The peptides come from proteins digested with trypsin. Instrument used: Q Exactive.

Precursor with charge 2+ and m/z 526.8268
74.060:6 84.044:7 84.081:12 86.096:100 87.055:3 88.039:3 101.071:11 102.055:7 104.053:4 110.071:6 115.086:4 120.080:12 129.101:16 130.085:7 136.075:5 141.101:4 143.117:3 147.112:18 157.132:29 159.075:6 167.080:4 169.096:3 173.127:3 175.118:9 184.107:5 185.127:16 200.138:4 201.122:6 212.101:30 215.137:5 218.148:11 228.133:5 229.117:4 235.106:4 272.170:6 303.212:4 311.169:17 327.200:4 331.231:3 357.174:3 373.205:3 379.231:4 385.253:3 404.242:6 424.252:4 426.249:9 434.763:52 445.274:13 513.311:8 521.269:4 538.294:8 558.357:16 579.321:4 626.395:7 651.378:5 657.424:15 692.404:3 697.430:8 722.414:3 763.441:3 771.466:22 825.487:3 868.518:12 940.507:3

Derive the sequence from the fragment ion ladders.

The 2+ precursor at m/z 526.8268 corresponds to a neutral mass of 1051.639 Da.

y ladder, read from the C-terminal end, beginning with water plus a proton (19.018):
y1 147.112: +128.094 = K
y2 218.148: +71.036 = A
y3 331.231: +113.083 = L/I
y4 445.274: +114.043 = N
y5 558.357: +113.083 = L/I
y6 657.424: +99.067 = V
y7 771.466: +114.042 = N
y8 868.518: +97.052 = P
Remaining mass between the last y ion and MH+: 184.13 = a mass that would fit A + L/I

We read the b series from the N-terminus, starting from a proton (1.007):
b2 185.127: +184.120 = a mass that would fit A + L/I
b ion 722.414: +537.287 = an unassigned stretch
From the last b ion to the whole peptide (MH+, less water): 312.22 = possibly R + R

Partial sequence: {184.120}PNVLNLAK. Mass does not tell L from I, so L stands for either.

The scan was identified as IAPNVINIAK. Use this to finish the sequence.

Gap 184.120 -> IA (184.121)
Peptide mass: 1051.639 Da (calculated).

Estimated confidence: very high, 99%
Labelled peaks: y1 147.112 | y2 218.148 | y3 331.231 | y4 445.274 | y5 558.357 | y6 657.424 | y7 771.466 | y8 868.518 | y8++ 434.763 | b2 185.127 | b7 722.414 | y1-H2O 129.101 | y1-NH3 130.085 | y2-H2O 200.138 | y2-NH3 201.122 | y8-NH3++ 426.249 | a2 157.132 | AP-CO internal 141.101 | AP internal 169.096 | PN-CO internal 184.107 | PN internal 212.101 | IN internal 228.133 | PNV internal 311.169 | NVI internal 327.200 | PNVI internal 424.252 | PNVIN internal 538.294 | PNVINI internal 651.378 | imm(K-NH3) 84.081 | imm(L/I) 86.096 | imm(N) 87.055